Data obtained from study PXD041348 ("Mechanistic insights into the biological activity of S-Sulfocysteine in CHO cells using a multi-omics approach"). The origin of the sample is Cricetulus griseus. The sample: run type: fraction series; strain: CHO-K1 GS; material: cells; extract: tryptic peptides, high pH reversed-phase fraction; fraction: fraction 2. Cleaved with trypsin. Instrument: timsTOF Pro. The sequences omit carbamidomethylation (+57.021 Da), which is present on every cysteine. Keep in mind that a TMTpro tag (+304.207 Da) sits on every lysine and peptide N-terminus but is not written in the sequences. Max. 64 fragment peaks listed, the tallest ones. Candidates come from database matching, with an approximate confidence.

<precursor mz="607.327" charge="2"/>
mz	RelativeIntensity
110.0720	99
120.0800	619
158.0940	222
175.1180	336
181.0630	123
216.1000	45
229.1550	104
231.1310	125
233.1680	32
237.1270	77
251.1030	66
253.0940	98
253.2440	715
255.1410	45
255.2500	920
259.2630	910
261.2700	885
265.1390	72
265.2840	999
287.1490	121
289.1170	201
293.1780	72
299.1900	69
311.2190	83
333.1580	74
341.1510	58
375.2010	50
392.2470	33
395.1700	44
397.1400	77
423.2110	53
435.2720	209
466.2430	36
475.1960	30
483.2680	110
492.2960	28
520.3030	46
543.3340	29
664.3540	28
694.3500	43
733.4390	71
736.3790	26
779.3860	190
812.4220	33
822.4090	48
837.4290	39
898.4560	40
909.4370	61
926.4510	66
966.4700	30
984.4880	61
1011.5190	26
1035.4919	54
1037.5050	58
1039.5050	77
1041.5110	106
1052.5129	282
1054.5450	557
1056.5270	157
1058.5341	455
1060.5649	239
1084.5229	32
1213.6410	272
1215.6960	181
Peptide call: SQSGDFLR (prob. 99%)
Modifications: only the fixed ones | Calculated monoisotopic mass: 1212.6423 Da | Intensity explained: 20% | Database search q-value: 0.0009 | Protein: peptidylprolyl isomerase (Fkbp9, G3HMQ0) | Location: 275-282 | Order not fixed by the main ion series: S3-G4
Ion assignments:
F immonium: 120.0800
y1: 175.1180
parent: 1213.6410
y1-NH3: 158.0940
y3: 435.2720
b5: 779.3860
b6: 926.4510
b6-NH3: 909.4370
y7: 822.4090
b2: 520.3030
y6: 694.3500
a6: 898.4560
b1: 392.2470
b4: 664.3540